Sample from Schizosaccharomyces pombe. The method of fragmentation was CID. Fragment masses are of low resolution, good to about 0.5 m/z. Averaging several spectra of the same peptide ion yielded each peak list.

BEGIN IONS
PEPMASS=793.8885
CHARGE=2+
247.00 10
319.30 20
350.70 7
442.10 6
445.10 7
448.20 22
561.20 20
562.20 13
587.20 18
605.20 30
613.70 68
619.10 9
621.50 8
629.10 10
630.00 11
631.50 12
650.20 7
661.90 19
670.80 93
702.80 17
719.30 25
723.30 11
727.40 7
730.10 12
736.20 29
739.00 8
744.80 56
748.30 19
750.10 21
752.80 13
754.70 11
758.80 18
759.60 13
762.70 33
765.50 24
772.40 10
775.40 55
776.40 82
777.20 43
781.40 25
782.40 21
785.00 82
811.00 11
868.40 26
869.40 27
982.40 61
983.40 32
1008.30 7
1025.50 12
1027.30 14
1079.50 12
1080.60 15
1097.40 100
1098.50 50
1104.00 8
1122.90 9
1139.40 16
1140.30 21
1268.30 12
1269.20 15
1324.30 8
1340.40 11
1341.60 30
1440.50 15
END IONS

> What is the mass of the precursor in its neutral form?
The calculation (m/z − 1.00728) × 2 returns 1585.762 Da.

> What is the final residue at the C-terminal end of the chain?
Lysine, symbol K.

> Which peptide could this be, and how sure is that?
VFDKDNSGYIETAK
Conf.: 0.99

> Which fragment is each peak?
  319.30 y3 +TAK
  448.20 y4 +E
  561.20 y5 +I
  781.40 y7 +GY
  868.40 y8 +S
  982.40 y9 +N
  1097.40 y10 +D
  613.70 y11++ +K
  670.80 y12++ +D
  744.80 y13++ +F
  247.00 b2 +VF
  605.20 b5 +DKD
  719.30 b6 +N
  1139.40 b10
  1440.50 b13 +ETA
  1079.50 y10-H2O
  661.90 y12-H2O++
  587.20 b5-H2O
  1008.30 b9-H2O
  785.00 parent-H2O++
  983.40 y9 isotope
  1098.50 y10 isotope

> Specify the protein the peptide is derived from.
Myosin 1 light chain cam2 (cam2, O14008), residues 86 to 99.

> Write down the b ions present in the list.
b2, b5, b6, b10 and b13.